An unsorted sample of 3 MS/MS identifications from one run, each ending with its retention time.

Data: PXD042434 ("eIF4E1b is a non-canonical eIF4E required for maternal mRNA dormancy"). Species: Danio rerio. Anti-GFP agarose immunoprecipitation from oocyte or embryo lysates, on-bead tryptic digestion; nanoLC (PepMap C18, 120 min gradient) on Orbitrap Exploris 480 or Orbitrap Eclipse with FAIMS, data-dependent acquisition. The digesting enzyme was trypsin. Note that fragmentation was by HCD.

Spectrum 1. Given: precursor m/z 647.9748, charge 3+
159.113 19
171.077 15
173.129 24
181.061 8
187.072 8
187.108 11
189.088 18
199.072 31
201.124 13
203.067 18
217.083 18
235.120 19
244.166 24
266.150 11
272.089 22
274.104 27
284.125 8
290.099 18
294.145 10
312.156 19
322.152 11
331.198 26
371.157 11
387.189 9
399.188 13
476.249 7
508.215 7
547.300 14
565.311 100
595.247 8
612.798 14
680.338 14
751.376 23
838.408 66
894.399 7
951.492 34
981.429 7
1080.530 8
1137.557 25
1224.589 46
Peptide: ESLSDSVSGELSADPHSPK, probability 99%
Peak labels:
mz,ion
244.166,y2
331.198,y3
565.311,y5
680.338,y6
751.376,y7
838.408,y8
951.492,y9
476.249,y9^2
1080.530,y10
1137.557,y11
1224.589,y12
612.798,y12^2
217.083,b2
547.300,y5-H2O
199.072,b2-H2O
312.156,b3-H2O
399.188,b4-H2O
189.088,a2
159.113,internal SV-CO
173.129,internal SL-CO
187.072,internal GE
187.108,internal SV
201.124,internal SL
203.067,internal SD
235.120,internal PH
272.089,internal SDS-H2O
274.104,internal SGE
284.125,internal ADP
290.099,internal SDS
322.152,internal PHS
371.157,internal SADP
387.189,internal SGEL
Eluted at 59.8 min

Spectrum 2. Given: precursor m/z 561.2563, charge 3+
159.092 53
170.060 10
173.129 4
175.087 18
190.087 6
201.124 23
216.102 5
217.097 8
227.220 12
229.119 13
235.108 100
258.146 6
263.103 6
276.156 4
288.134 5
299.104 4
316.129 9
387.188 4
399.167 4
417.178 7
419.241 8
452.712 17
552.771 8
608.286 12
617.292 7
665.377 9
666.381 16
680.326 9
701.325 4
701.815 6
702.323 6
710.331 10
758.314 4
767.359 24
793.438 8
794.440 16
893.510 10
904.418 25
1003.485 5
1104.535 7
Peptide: DFWETVHSFEQEK, probability 99%
Peak labels:
mz,ion
276.156,y2
680.326,y5
767.359,y6
904.418,y7
452.712,y7^2
1003.485,y8
1104.535,y9
552.771,y9^2
617.292,y10^2
710.331,y11^2
263.103,b2
258.146,y2-H2O
387.188,y3-NH3
608.286,y10-H2O^2
701.325,y11-H2O^2
701.815,y11-NH3^2
235.108,a2
173.129,internal TV-CO
201.124,internal TV
288.134,internal WE-CO
316.129,internal WE
399.167,internal WET-H2O
417.178,internal WET
159.092,Imm-W
702.323,y11-NH3^2 M+1
Eluted at 99.1 min

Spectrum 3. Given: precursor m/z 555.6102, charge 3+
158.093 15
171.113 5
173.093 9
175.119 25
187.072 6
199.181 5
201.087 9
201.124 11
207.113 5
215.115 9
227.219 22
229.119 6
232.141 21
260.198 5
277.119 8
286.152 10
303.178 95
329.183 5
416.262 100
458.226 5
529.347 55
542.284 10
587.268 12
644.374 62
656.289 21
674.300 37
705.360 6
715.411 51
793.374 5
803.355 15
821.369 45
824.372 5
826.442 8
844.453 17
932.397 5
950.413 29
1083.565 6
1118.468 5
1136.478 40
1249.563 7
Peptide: KAEEESFEADLIAGR, probability 99%
Peak labels:
mz,ion
175.119,y1
232.141,y2
303.178,y3
416.262,y4
529.347,y5
644.374,y6
715.411,y7
844.453,y8
329.183,b3
458.226,b4
587.268,b5
674.300,b6
821.369,b7
950.413,b8
1136.478,b10
1249.563,b11
158.093,y1-NH3
215.115,y2-NH3
286.152,y3-NH3
826.442,y8-H2O
656.289,b6-H2O
803.355,b7-H2O
932.397,b8-H2O
1118.468,b10-H2O
793.374,a7
173.093,internal AE-CO
187.072,internal AD
201.087,internal AE
201.124,internal DL-CO
229.119,internal DL
277.119,internal FE
Eluted at 67.3 min